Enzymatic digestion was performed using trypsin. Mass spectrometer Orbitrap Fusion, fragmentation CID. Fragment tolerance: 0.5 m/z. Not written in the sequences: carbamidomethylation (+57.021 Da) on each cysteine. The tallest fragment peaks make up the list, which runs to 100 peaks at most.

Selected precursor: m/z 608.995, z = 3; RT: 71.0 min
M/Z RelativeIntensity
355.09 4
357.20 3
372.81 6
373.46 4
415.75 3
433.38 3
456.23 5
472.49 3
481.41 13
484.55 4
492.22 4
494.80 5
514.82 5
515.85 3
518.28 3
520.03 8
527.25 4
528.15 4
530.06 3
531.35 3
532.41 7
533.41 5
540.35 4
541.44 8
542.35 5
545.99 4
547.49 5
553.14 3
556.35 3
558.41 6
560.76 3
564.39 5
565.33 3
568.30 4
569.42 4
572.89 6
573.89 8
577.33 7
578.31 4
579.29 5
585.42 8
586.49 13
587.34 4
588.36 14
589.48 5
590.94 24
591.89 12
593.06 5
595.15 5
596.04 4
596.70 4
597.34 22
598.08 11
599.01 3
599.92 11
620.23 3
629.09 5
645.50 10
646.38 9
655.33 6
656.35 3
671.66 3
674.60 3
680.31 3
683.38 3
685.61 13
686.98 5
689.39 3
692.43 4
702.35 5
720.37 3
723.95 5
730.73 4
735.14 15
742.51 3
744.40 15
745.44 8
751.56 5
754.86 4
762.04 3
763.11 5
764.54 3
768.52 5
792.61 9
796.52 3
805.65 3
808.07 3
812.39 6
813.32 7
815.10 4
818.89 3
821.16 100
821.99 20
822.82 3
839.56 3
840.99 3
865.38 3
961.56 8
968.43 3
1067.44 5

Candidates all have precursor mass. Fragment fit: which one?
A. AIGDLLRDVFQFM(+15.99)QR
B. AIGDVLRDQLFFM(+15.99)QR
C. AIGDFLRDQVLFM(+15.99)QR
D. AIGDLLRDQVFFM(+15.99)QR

Candidate B. Number of matched b and y ions: 6 for A, 15 for B, 8 for C and 10 for D.

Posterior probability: 0.99
Peak labels:
597.34,y4+
744.40,y5+
685.61,y10++
735.14,y11++
792.61,y12++
821.16,y13++
585.42,y14+++
357.20,b4+
456.23,b5+
569.42,b6+
541.44,b10++
745.44,y5+ iso1